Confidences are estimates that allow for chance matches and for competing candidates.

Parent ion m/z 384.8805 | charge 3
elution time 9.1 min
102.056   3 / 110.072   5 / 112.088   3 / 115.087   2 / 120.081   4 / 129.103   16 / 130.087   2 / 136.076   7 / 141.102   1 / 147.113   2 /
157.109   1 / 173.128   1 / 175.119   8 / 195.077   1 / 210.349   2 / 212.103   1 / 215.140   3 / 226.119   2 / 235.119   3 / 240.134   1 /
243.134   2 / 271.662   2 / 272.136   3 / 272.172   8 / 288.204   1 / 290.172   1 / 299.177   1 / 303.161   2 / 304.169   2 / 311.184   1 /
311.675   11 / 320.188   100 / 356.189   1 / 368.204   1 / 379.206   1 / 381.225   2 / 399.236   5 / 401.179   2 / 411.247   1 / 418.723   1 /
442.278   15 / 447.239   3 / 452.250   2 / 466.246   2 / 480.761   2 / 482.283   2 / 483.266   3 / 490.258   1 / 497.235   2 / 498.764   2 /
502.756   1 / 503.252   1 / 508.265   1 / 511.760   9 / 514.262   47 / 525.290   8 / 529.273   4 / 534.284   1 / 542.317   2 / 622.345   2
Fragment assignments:
mz,ion
102.056,immonium E
112.088,immonium R-NH3
157.109,y_1-H2O
175.119,y_1
212.103,int PN
215.140,a_2
243.134,b_2
271.662,y_4^2
272.136,int RD
272.172,y_2
304.169,y_7^3
311.675,y_5-NH3^2
320.188,y_5^2
368.204,int PNR
379.206,p-NH3^3
381.225,b_3-H2O
399.236,b_3
401.179,int ERD
411.247,y_3-NH3
447.239,y_7-NH3^2
497.235,b_4-NH3
511.760,y_8-NH3^2
514.262,b_4
525.290,y_4-NH3
542.317,y_4
622.345,y_5-NH3
Leading candidate: LERDPNRPR [near certain]
Molecular formula: C47H81N19O15; Calculated monoisotopic mass: 1151.6160 Da; Bonds covered: 6 of 8; Observed mass: 1151.620 Da; Residues whose order the peaks leave open: L1-E2, N6-R7

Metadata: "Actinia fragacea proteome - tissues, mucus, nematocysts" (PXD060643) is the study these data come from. Source organism: Actinia fragacea. Sample details: extract: SDT buffer protein extract, trypsin digest. Digestion of the proteins employed trypsin. Fragmentation: HCD; instrument: Q Exactive HF.